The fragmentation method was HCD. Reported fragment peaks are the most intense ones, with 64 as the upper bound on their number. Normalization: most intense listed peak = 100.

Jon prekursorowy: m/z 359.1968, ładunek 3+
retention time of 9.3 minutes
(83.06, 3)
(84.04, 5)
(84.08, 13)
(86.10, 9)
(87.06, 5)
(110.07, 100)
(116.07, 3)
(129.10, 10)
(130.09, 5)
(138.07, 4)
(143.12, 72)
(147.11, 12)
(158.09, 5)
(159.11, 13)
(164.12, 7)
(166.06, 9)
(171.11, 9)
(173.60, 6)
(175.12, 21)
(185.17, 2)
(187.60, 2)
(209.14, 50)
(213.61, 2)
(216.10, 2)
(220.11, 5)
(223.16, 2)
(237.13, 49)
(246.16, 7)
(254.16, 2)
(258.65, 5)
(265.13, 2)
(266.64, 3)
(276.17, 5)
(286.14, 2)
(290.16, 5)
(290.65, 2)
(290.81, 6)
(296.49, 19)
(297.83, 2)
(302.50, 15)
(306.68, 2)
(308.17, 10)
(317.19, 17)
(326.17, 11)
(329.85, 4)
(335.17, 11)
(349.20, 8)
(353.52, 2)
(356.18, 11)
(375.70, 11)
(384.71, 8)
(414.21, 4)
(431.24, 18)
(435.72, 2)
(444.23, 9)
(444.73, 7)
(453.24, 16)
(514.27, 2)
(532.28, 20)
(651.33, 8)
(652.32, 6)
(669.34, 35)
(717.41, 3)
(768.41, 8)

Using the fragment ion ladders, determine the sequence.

The uncharged mass of the precursor at m/z 359.1968 (3+) is 1074.569 Da.

y series, read from the C-terminus, beginning at water plus a proton (19.018):
y1 175.12: +156.10 = R
y2 246.16: +71.04 = A
y3 317.19: +71.03 = A
y4 431.24: +114.05 = N
y5 532.28: +101.04 = T
y6 669.34: +137.06 = H
y7 768.41: +99.07 = V
Between the last y ion and the whole peptide (MH+): 307.17 = a stretch that the mass alone does not identify

b series from the N-terminal end, starting value H+ (1.007):
b2 171.11: +170.10 = a gap that may be A + V, or G + L/I (this step gives no order)
b3 308.17: +137.06 = H

That gives [gap 170.10]HVHTNAAR; these steps do not settle the rest.

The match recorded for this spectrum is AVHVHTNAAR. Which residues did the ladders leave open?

AV accounts for the 170.10 gap (calc. 170.106).
Total: 1074.568 Da calculated, 1074.569 Da from the precursor.

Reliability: 99%
Fragment annotation: {"immonium N": 87.06, "immonium H": 110.07, "a2": 143.12, "y1-NH3": 158.09, "b2": 171.11, "y1": 175.12, "int VH-CO": 209.14, "int TN": 216.10, "int VH": 237.13, "y2": 246.16, "y5 2+": 266.64, "b3-H2O": 290.16, "y8 3+": 302.50, "b3": 308.17, "y3": 317.19, "y6-H2O 2+": 326.17, "y6 2+": 335.17, "prec-NH3 3+": 353.52, "y7-H2O 2+": 375.70, "y7 2+": 384.71, "y4-NH3": 414.21, "y4": 431.24, "y8-H2O 2+": 444.23, "y8-NH3 2+": 444.73, "y8 2+": 453.24, "y5-H2O": 514.27, "y5": 532.28, "y6-H2O": 651.33, "y6-NH3": 652.32, "y6": 669.34, "y7": 768.41}